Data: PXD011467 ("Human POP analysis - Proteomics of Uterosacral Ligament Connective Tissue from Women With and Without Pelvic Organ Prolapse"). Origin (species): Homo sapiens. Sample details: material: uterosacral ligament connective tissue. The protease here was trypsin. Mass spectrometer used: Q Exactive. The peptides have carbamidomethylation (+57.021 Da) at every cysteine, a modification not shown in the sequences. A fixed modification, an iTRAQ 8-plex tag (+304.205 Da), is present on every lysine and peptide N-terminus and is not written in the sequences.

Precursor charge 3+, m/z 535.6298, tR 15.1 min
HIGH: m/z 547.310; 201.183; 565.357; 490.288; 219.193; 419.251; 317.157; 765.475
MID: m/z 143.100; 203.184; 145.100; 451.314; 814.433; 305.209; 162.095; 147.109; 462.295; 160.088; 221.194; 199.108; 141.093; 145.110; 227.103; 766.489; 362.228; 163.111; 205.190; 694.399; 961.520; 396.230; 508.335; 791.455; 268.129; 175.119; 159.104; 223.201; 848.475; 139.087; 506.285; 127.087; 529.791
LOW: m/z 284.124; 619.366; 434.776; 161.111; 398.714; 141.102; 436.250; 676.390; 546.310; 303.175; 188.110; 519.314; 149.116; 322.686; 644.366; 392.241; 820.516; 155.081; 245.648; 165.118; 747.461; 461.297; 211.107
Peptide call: GGAGPP[Oxidation]GPEGGK - 90%
Precursor mass error: -6.5 ppm
Matched intensity: 49%
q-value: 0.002
Measured neutral mass: 1603.868 Da
Ion assignments: 127.087: internal-GP-CO | 155.081: internal-GP | 199.108: internal-PE-CO | 211.107: internal-PP[Oxidation] | 227.103: internal-PE | 268.129: internal-GPP[Oxidation] | 284.124: internal-GPE | 305.209: intact tag | 362.228: b1 | 396.230: y5^2 | 419.251: b2 | 451.314: y1 | 462.295: a3 | 490.288: b3 | 508.335: y2 | 519.314: a4 | 529.791: y8^2 | 547.310: b4 | 565.357: y3 | 644.366: b5 | 676.390: y4-H2O | 694.399: y4 | 791.455: y5 | 814.433: b7 | 848.475: y6 | 961.520: y7